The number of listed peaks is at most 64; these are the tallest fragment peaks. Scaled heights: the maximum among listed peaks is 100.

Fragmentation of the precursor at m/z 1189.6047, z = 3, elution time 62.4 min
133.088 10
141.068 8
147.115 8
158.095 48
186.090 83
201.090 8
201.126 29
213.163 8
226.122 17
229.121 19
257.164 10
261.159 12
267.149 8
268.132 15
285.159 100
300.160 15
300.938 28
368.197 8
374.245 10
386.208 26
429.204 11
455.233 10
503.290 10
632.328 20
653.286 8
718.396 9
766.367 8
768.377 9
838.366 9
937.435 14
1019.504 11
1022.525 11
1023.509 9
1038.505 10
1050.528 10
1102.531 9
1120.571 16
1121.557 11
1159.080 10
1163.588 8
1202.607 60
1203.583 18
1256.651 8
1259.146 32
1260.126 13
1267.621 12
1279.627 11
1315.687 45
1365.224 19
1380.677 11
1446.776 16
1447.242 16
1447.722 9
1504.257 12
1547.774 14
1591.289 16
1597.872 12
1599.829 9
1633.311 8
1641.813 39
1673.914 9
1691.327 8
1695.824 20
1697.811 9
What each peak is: y1 (147.115); y2 (261.159); y3 (374.245); y4 (503.290); y5 (632.328); y8 (1022.525); y11 (1279.627); y12 (1380.677); y18++ (1038.505); y19++ (1102.531); y20++ (1159.080); y21++ (1202.607); y22++ (1259.146); y23++ (1315.687); y24++ (1365.224); y25++ (1446.776); y26++ (1504.257); y27++ (1547.774); y28++ (1591.289); y29++ (1641.813); y30++ (1691.327); b2 (186.090); b3 (285.159); b4 (386.208); b8 (838.366); b9 (937.435); b10 (1050.528); b11 (1163.588); y29-NH3++ (1633.311); b3-H2O (267.149); b3-NH3 (268.132); b4-H2O (368.197); b5-H2O (455.233); a2 (158.095); a3 (257.164); internal-AE (201.090); internal-VT (201.126); internal-VL (213.163)
Top candidate: NAVTSSDYVLISLQTQEHSLTGAENYIEELNK, confident
Mods: none | Calculated mass: 3565.7424 Da | Share of listed intensity explained: 71% | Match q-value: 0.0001 | Organism: Leuconostoc gasicomitatum | Observed mass: 3565.792 Da

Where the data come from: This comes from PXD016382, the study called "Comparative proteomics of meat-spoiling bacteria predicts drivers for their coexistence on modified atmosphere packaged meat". Proteins were digested with trypsin. The mass spectrometer used was Q Exactive HF-X, with HCD as the fragmentation method.